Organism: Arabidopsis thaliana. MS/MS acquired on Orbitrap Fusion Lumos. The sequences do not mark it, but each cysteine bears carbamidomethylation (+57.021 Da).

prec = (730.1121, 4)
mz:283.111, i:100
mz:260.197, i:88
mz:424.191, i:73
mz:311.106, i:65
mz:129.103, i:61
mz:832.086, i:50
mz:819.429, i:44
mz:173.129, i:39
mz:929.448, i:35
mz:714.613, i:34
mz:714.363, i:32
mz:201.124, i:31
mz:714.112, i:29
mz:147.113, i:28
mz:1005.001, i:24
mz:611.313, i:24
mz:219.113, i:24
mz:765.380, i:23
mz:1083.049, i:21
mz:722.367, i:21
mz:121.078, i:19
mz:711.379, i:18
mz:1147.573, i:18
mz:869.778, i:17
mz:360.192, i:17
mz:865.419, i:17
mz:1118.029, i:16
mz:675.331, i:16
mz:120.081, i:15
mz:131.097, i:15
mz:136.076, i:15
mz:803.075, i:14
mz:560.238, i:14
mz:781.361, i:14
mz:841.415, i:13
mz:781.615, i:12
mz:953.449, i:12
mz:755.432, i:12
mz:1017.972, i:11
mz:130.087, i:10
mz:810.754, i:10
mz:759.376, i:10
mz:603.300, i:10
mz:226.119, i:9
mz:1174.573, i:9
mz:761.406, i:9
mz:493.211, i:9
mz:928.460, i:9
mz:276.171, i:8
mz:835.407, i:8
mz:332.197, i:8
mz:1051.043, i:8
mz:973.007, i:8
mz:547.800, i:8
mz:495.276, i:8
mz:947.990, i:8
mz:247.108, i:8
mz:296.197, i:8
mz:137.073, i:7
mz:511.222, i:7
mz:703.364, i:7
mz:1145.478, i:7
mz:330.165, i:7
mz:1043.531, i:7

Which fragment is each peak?
147.113  y1
260.197  y2
819.429  y7
547.800  y9^2
761.406  y13^2
1005.001  y17^2
703.364  y18^3
1083.049  y19^2
1147.573  y20^2
765.380  y20^3
803.075  y21^3
832.086  y22^3
869.778  y23^3
311.106  b2
424.191  b3
511.222  b4
129.103  y1-H2O
130.087  y1-NH3
755.432  y7-CH4SO
973.007  y17-CH4SO^2
1051.043  y19-CH4SO^2
247.108  b2-CH4SO
360.192  b3-CH4SO
493.211  b4-H2O
283.111  a2
714.112  parent-CH4SO^4
173.129  int(IS-CO)
201.124  int(IS)
276.171  int(FK)
330.165  int(SLE)
560.238  int(PM[+15.9949]SLD)
120.081  imm F
136.076  imm Y
714.363  parent-CH4SO^4 13C
714.613  parent-CH4SO^4 13C2

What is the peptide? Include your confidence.
* M[+15.9949]YISLEGVDEDKVQAEFKPM[+15.9949]SLDIK	near certain

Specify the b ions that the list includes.
b2, b3 and b4.